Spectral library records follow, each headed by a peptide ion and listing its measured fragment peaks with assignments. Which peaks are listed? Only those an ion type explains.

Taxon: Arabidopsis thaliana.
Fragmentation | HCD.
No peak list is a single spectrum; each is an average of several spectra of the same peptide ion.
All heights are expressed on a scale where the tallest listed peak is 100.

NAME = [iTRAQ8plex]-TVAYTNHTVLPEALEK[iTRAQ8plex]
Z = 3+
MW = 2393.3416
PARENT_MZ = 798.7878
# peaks
110.071 : 100.00 immonium H
576.363 : 29.08 b3
587.808 : 25.32 b8-H2O 2+
298.139 : 23.18 int. PEA
954.515 : 20.87 b6
505.325 : 19.38 b2
451.312 : 18.57 y1
227.102 : 16.72 int. PE
406.257 : 15.84 b1
596.813 : 15.60 b8 2+
136.075 : 15.38 immonium Y
546.291 : 14.15 b7 2+
739.429 : 14.06 b4
199.106 : 7.43 int. PE-CO
221.102 : 7.40 int. HT-H2O
487.314 : 7.01 b2-H2O
239.113 : 6.29 int. HT
411.221 : 5.19 int. LPEA
252.108 : 4.99 int. NH
Match probability: 0.99